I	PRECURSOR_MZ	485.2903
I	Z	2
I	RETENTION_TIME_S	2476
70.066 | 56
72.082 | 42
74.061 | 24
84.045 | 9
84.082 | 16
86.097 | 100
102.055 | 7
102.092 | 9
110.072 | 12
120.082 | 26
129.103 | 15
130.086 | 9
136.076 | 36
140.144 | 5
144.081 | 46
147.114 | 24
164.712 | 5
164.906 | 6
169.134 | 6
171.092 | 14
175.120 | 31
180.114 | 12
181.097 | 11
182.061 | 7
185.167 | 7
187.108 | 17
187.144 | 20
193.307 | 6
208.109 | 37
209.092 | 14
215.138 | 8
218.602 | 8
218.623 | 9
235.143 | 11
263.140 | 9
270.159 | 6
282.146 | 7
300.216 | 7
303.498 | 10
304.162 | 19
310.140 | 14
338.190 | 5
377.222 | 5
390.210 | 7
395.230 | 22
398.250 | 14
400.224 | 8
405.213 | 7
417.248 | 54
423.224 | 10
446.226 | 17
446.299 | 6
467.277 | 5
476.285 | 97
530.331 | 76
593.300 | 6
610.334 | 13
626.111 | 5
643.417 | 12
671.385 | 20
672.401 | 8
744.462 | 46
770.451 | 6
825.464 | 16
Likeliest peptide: QPTLLLER, confident, 99%
Mods: none | Elemental formula: C43H76N12O13 | Theoretical neutral mass: 968.5655 Da | Error: +0.6 ppm | Backbone bonds with an ion: 6 of 7 | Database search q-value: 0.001 | Source protein: LD42035p (Dmel\CG5126, Q9VPY7) | Position in protein: 253-260 | Measured neutral mass: 968.566 Da | Residues the ladder does not order: Q1-P2
Matched peaks:
ion	m/z
y1 +R	175.120
y2 +E	304.162
y3 +L	417.248
y4 +L	530.331
y5 +L	643.417
y6 +T	744.462
y3-17	400.224
b2-18	208.109
b2-17	209.092
b3-17	310.140
b4-17	423.224
parent-18^2	476.285
internal TL-28	187.144
internal TL	215.138
imm. P	70.066
imm. T	74.061
imm. E-18	84.045
imm. L/I	86.097
imm. E	102.055

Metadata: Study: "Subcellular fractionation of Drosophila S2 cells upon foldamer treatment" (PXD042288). This sample is of Drosophila melanogaster origin. Experimental condition: material: cultured cells; medium: Schneider's Drosophila medium; time: 48 h. Protease for the digest: trypsin. Mass spectrometer Q Exactive HF, fragmentation HCD.